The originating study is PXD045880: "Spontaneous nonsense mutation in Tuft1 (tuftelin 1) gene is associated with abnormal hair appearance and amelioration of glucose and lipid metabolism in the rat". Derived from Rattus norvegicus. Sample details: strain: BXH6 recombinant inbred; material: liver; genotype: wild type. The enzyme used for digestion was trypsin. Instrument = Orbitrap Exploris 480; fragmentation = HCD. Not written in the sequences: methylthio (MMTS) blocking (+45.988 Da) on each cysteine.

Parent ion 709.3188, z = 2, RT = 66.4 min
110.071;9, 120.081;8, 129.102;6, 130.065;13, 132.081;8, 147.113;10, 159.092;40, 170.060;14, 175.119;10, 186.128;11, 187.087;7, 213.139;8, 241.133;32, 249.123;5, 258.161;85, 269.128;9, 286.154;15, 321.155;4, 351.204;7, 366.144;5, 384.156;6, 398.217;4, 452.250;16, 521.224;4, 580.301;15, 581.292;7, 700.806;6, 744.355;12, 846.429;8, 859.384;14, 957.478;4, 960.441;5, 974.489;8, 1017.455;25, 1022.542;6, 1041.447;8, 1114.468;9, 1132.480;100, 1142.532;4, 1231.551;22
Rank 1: WVDGTDYETGFK
Estimated confidence: 99%
Calculated mass: 1416.6198 Da
Mass error: +2.3 ppm
Backbone bonds with an ion: 10 of 11
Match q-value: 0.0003
Protein's organism: Rattus norvegicus
Annotated peaks:
120.081 → F immonium
129.102 → y1-H2O
147.113 → y1
159.092 → W immonium
258.161 → a2
286.154 → b2
351.204 → y3
452.250 → y4
581.292 → y5
700.806 → parent-NH3²⁺
744.355 → y6
859.384 → y7
960.441 → y8
1017.455 → y9
1114.468 → y10-H2O
1132.480 → y10
1231.551 → y11